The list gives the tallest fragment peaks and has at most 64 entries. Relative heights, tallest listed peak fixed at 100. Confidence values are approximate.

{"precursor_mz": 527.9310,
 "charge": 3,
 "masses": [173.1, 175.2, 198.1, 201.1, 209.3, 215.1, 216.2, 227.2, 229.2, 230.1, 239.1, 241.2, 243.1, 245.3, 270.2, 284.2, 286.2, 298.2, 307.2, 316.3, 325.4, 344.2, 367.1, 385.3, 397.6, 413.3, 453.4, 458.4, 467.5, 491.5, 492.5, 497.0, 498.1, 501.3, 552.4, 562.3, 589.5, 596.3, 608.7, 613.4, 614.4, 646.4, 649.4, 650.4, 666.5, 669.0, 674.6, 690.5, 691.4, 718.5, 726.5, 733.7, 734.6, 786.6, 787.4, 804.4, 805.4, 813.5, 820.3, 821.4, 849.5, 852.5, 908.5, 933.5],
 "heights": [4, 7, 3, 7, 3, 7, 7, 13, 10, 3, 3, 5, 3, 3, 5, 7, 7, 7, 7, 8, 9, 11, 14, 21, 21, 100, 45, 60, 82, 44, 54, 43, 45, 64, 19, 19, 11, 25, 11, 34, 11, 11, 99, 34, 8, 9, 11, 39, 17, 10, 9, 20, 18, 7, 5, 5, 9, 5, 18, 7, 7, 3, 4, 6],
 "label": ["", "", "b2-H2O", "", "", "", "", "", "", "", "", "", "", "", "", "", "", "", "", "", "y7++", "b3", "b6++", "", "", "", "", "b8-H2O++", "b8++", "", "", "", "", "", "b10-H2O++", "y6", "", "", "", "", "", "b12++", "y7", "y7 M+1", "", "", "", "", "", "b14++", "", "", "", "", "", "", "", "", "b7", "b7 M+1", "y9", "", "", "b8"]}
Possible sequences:
#1 SKQEMESISTGLGSK [99%]
Modifications: none | Chemical formula: C64H112N18O26S | Intensity explained: 33% | Bonds covered: 7 of 14 | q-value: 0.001 | Source protein: Zinc finger CCCH domain-containing protein 52 (At5g06770, Q9FG30) | Protein positions: 24-38 | Organism: Arabidopsis thaliana | Residues whose order the peaks leave open: S1-Q3, E4-E6, T10-L12, G13-S14

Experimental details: In terms of species, the sample is from Arabidopsis thaliana. Proteolytic enzyme: trypsin. The instrument was LTQ Orbitrap Velos. Fragment m/z values are accurate only to about 0.5.